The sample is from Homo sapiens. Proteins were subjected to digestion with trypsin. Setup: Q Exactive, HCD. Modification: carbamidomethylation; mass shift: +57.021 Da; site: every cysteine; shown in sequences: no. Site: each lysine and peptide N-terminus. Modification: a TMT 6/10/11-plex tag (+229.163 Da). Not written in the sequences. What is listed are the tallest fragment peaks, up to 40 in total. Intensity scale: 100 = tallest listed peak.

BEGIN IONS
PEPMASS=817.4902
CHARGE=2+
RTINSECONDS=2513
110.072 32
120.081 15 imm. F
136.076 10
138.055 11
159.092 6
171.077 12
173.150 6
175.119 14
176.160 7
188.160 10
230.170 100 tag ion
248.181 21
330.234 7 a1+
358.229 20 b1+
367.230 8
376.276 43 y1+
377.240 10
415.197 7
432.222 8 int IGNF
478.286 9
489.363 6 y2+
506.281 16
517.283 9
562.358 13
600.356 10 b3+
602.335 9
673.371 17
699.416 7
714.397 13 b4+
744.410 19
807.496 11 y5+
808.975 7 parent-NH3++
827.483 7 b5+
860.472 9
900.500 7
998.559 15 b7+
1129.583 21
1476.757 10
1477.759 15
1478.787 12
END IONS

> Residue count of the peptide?
Residues: 10.

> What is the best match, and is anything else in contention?
- QLENIGNFIK: confident